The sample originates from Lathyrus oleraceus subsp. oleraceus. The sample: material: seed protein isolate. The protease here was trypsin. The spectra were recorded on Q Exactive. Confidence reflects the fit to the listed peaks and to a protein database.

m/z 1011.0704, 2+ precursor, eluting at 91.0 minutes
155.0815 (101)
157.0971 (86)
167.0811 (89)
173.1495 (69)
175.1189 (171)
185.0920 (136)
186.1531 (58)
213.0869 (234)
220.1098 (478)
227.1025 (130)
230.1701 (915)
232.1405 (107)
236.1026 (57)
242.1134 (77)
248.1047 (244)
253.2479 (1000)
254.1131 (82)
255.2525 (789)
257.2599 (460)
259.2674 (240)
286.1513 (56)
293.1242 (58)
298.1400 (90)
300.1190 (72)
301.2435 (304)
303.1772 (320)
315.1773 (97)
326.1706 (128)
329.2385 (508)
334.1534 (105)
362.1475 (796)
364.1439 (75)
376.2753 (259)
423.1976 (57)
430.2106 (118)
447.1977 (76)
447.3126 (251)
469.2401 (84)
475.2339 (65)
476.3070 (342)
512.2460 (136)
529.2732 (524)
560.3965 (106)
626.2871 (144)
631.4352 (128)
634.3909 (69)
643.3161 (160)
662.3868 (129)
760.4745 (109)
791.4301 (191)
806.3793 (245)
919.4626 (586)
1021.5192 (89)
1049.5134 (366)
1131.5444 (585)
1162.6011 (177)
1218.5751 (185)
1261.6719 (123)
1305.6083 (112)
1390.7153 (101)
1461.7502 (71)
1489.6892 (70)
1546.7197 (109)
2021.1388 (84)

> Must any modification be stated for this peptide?
Yes. Mods: a TMT 6/10/11-plex tag on the N-terminus and a TMT 6/10/11-plex tag on K13.

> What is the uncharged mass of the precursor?
(m/z − 1.00728) × 2 = 2020.126 Da.

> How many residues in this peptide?
The peptide has 13 residues.

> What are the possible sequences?
[TMT6plex]-VFWEEELVEAIAK[TMT6plex]
Posterior probability: 99%

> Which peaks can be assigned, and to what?
mz,ion
230.17,intact tag
301.24,a1
329.24,b1
376.28,y1
447.31,y2
476.31,b2
560.40,y3
631.44,y4
634.39,a3
662.39,b3
760.47,y5
791.43,b4
1021.52,a6
1049.51,b6
1162.60,b7
1261.67,b8
1390.72,b9
1461.75,b10
2021.14,prec

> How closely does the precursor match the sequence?
By calculation the m/z is 1011.0716, which means an error of -1.2 ppm.

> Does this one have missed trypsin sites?
Count: 0.

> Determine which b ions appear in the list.
b1, b2, b3, b4, b6, b7, b8, b9 and b10.